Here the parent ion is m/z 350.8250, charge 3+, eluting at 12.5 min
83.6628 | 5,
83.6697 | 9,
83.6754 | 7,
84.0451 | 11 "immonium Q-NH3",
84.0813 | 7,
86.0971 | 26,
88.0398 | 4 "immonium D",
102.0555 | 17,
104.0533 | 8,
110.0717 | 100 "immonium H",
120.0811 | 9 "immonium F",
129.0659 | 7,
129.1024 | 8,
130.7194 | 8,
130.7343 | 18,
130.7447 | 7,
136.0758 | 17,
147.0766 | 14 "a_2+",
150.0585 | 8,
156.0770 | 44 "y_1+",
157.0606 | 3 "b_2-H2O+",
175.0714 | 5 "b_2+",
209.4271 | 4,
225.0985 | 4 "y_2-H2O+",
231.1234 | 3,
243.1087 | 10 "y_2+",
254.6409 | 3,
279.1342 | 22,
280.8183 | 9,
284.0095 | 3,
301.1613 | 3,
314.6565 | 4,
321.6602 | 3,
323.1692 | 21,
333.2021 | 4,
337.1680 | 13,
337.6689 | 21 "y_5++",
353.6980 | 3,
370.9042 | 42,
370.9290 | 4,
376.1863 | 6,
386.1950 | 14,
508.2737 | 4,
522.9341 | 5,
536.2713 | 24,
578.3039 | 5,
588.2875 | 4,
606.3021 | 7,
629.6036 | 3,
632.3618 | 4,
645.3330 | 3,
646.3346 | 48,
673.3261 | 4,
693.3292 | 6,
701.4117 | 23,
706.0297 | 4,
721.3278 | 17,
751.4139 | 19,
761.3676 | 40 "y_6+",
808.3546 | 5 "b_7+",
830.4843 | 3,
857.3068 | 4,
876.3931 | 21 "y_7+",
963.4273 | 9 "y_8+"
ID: SSDSRQFSH
ID confidence: 0.99
Next best: -
PTMs: none; Monoisotopic mass: 1049.4526 Da; Share of listed intensity explained: 37%; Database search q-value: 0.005; Organism: Homo sapiens; Precursor neutral mass: 1049.453 Da; Order not fixed by the main ion series: R5-F7

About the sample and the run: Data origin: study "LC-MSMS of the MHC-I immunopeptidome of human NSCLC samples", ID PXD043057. Sample origin: Homo sapiens. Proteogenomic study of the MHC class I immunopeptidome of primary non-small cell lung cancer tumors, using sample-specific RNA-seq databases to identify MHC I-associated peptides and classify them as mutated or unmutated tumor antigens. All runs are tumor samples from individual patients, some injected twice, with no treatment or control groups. Sample conditions: material: lung tumor tissue; clinical group: non-small cell lung carcinoma; extract: MHC class I immunoprecipitation (W6/32), eluted peptides. Proteolytic digestion was not part of the sample preparation. The mass spectrometer used for acquisition was orbitrap.